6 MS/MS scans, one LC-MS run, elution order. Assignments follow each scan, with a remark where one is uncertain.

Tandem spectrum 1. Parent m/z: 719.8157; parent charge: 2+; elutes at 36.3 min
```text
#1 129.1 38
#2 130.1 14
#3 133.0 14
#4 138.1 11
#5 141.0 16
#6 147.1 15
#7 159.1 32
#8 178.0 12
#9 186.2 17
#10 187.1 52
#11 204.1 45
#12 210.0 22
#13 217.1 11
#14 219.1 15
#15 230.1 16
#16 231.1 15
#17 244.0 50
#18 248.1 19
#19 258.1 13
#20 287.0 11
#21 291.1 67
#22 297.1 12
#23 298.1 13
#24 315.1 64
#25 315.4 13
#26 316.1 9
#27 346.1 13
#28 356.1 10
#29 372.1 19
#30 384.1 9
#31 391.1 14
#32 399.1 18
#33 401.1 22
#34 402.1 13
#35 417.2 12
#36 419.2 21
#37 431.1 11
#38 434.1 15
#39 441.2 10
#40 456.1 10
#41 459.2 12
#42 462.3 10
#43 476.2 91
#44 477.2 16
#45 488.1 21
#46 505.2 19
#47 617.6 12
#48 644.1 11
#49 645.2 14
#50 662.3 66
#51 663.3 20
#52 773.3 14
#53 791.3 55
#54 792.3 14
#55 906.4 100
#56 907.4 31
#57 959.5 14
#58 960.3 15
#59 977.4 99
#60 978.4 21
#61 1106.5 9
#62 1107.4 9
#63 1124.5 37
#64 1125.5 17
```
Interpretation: ADQFAN[Deamidated]EWGQSGK, firm, 98%
Error: +0.5 ppm
Cleavages seen: 11 of 12
What each peak is: 129.1 -> y1-H2O | 147.1 -> y1 | 159.1 -> immonium W | 187.1 -> b2 | 204.1 -> y2 | 287.0 -> a3 | 291.1 -> y3 | 297.1 -> b3-H2O | 298.1 -> b3-NH3 | 315.1 -> b3 | 401.1 -> y4-H2O | 419.2 -> y4 | 459.2 -> y5-NH3 | 476.2 -> y5 | 477.2 -> y5 M+1 | 505.2 -> a5 | 645.2 -> y6-NH3 | 662.3 -> y6 | 663.3 -> y6 M+1 | 773.3 -> y7-H2O | 791.3 -> y7 | 792.3 -> y7 M+1 | 906.4 -> y8 | 907.4 -> y8 M+1 | 960.3 -> y9-NH3 | 977.4 -> y9 | 978.4 -> y9 M+1 | 1106.5 -> y10-H2O | 1124.5 -> y10 | 1125.5 -> y10 M+1

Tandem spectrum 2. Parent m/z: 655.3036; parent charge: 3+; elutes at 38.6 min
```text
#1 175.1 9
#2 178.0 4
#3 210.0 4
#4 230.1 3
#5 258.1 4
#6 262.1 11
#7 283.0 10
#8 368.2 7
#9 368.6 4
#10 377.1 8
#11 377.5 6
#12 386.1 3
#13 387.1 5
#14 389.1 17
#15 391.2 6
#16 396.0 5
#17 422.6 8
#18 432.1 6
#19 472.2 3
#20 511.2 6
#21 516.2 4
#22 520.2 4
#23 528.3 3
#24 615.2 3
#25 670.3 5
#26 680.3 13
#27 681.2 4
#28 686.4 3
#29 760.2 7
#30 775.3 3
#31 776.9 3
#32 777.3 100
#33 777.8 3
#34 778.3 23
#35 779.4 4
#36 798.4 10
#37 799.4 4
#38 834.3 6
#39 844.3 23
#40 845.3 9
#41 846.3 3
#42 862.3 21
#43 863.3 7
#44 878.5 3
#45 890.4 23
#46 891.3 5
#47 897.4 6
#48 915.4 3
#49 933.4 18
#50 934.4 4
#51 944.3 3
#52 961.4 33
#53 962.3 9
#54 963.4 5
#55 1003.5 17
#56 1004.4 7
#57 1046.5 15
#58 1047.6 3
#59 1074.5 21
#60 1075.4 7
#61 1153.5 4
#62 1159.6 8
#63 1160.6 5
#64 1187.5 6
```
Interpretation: [Carbamidomethyl]-QRGESC[Carbamidomethyl]SVLLPC[Carbamidomethyl]EESR, fair, 70% or another sequence or form, speculative, 30%
What each peak is: 175.1 -> y1 | 262.1 -> y2 | 389.1 -> y6++ | 391.2 -> y3 | 511.2 -> b4-NH3 | 520.2 -> y4 | 528.3 -> b4 | 615.2 -> b5 | 680.3 -> y5 | 681.2 -> y5 M+1 | 775.3 -> b6 | 777.3 -> y6 | 834.3 -> a7 | 844.3 -> b7-H2O | 862.3 -> b7 | 863.3 -> b7 M+1 | 890.4 -> y7 | 891.3 -> y7 M+1 | 933.4 -> a8 | 944.3 -> b8-NH3 | 961.4 -> b8 | 962.3 -> b8 M+1 | 1003.5 -> y8 | 1004.4 -> y8 M+1 | 1074.5 -> b9 | 1075.4 -> b9 M+1 | 1159.6 -> a10 | 1187.5 -> b10

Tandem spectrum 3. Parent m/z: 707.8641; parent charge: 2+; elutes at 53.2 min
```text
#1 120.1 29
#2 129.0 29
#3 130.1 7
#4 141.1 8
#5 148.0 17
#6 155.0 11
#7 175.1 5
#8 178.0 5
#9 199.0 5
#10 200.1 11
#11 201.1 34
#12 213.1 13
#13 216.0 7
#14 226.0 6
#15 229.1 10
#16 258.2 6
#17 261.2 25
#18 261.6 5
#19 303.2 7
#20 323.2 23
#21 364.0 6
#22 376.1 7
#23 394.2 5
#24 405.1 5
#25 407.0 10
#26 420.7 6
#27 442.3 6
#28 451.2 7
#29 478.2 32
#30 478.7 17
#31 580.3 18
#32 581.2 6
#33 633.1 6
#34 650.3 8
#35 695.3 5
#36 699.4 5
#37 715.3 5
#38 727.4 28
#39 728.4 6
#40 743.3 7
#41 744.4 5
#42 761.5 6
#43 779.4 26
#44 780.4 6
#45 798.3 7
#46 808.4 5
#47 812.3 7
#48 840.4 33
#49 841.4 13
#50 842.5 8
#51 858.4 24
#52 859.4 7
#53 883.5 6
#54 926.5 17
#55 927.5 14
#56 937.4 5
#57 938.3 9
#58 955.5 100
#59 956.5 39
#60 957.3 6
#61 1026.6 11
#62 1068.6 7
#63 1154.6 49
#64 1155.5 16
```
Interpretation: GAAPPKQEFLDIE, firm, 99%
Error: -0.2 ppm
Cleavages seen: 8 of 12
Termini: one end was not made by the enzyme
What each peak is: 120.1 -> immonium F | 129.0 -> b2 | 148.0 -> y1 | 200.1 -> b3 | 261.2 -> y2 | 394.2 -> b5 | 650.3 -> b7 | 761.5 -> b8-H2O | 779.4 -> b8 | 780.4 -> b8 M+1 | 926.5 -> b9 | 1154.6 -> b11 | 1155.5 -> b11 M+1

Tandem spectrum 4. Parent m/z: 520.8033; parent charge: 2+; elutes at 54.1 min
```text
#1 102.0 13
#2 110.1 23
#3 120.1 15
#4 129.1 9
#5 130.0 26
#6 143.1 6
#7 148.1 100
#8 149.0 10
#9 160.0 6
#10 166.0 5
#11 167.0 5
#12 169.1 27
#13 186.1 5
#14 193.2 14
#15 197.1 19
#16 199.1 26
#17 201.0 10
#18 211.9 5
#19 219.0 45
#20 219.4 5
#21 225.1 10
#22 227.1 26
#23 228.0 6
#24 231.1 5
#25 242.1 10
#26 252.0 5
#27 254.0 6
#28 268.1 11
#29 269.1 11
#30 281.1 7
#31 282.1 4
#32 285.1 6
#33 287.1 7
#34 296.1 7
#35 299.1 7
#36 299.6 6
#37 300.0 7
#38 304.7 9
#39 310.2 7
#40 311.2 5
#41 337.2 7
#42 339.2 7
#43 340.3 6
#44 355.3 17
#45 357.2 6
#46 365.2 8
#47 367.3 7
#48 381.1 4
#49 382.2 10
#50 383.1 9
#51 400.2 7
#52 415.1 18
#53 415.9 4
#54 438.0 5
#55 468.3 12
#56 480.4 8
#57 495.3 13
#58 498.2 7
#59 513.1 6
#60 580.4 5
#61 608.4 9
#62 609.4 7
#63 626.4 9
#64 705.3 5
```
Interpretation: ILLQGTPVAE, firm, 99%
Error: +0.7 ppm
Cleavages seen: 6 of 9
Termini: one end was not made by the enzyme
What each peak is: 130.0 -> y1-H2O | 148.1 -> y1 | 199.1 -> a2 | 201.0 -> y2-H2O | 219.0 -> y2 | 227.1 -> b2 | 340.3 -> b3 | 415.1 -> y4 | 468.3 -> b4 | 498.2 -> y5-H2O | 608.4 -> b6-H2O | 626.4 -> b6

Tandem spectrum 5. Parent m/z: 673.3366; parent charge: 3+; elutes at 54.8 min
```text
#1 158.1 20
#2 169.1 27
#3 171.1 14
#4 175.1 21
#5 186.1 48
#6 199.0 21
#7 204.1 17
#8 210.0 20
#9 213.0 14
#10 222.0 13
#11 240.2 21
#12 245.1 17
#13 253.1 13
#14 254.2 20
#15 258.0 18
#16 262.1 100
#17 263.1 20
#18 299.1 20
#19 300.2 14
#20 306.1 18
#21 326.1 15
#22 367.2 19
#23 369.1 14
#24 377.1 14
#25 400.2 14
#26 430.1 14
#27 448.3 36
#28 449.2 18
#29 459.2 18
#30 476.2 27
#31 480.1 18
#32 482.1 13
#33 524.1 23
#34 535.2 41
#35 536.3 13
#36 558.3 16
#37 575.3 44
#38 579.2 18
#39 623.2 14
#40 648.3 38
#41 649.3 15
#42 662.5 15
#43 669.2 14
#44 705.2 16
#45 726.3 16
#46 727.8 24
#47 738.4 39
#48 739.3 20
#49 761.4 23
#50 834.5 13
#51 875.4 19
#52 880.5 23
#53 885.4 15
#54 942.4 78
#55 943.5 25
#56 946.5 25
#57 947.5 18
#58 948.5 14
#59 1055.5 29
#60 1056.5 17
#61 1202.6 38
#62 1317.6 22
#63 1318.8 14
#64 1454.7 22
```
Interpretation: KEPAHHDFLGFYVVDSR at M+1, firm, 99%
Cleavages seen: 13 of 16
What each peak is: 175.1 -> y1 | 240.2 -> b2-H2O | 245.1 -> y2-NH3 | 258.0 -> b2 | 262.1 -> y2 | 377.1 -> y3 | 459.2 -> y4-NH3 | 476.2 -> y4 | 535.2 -> a5 | 575.3 -> y5 | 727.8 -> y12++ | 738.4 -> y6 | 739.3 -> y6 M+1 | 880.5 -> y15++ | 885.4 -> y7 | 942.4 -> y8 | 943.5 -> y8 M+1 | 1055.5 -> y9 | 1056.5 -> y9 M+1 | 1202.6 -> y10 | 1317.6 -> y11 | 1318.8 -> y11 M+1 | 1454.7 -> y12

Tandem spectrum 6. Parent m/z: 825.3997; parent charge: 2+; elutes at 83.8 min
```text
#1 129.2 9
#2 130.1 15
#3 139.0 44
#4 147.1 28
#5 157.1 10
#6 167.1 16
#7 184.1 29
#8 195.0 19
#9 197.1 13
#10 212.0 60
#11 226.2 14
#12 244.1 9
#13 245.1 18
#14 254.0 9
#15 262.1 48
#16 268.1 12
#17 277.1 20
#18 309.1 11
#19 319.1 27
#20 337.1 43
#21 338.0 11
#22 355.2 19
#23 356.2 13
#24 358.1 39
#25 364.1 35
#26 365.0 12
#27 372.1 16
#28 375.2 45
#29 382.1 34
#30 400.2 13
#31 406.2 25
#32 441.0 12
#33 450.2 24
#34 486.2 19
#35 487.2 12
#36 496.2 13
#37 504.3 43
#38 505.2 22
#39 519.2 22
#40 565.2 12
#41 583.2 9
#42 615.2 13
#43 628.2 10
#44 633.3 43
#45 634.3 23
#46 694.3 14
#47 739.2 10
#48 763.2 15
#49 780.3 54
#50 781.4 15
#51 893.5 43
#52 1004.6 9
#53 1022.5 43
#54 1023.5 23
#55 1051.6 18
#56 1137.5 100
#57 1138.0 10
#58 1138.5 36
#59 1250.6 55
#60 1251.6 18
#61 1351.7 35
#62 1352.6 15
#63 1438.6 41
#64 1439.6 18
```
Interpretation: no confident match

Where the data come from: Proteolysis was carried out with trypsin. Fragmentation type: HCD. MS2 resolution: low (0.5 m/z tolerance).